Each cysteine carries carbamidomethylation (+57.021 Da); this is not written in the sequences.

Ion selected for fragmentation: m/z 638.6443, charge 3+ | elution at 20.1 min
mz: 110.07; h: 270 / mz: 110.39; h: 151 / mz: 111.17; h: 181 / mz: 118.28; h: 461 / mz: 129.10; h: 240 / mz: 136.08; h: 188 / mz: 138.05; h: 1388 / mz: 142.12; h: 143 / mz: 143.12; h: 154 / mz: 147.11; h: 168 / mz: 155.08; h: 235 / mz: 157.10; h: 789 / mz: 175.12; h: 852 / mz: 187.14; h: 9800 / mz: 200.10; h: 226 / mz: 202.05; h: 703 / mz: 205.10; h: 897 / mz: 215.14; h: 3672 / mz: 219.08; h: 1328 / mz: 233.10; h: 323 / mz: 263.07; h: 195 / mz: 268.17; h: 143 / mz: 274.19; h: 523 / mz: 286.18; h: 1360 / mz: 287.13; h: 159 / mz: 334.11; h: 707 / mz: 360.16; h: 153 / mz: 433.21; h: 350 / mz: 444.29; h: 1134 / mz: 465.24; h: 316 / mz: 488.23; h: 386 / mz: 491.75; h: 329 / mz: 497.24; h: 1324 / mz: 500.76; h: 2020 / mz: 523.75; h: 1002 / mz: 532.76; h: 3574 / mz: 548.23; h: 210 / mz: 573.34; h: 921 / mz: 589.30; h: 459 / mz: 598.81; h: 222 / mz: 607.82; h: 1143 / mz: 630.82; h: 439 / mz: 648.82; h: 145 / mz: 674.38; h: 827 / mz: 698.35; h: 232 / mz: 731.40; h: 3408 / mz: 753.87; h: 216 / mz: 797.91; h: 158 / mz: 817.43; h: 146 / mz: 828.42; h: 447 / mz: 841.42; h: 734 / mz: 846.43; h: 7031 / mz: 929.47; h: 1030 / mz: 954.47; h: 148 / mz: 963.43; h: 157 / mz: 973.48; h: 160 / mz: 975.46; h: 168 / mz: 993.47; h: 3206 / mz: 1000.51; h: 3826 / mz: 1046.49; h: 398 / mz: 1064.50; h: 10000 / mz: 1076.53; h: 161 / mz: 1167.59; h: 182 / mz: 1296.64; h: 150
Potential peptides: {"TMSAQVEGGVHGLHSFEK": 0.90}
PTMs: none
Monoisotopic mass: 1912.9101 Da
Mass error: +0.5 ppm
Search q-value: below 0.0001
Source protein: Inosine-5'-monophosphate dehydrogenase (impdh1b, A0A8D3ECP2)
Position in protein: 535-552
Observed mass: 1912.911 Da
Stretches of unproven order: T1-M2, A4-Q5, G8-V10, G12-E17
Ion assignments: a2 = 205.10 | y16(2+) = 841.42 | b2 = 233.10 | immonium H = 110.07 | y1-18 = 129.10 | y13(2+) = 698.35 | y14-17(2+) = 753.87 | y11 = 1167.59 | y1 = 147.11 | y15(2+) = 797.91 | y12 = 1296.64 | y8 = 954.47 | y7 = 817.43 | y12(2+) = 648.82

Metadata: Species sampled: Scophthalmus maximus. Sample conditions: material: liver lipid droplets; time: 48 hours post-injection; treatment: PBS injection (control). Enzyme used for proteolysis: trypsin. How were the spectra acquired? On Q Exactive HF, using HCD.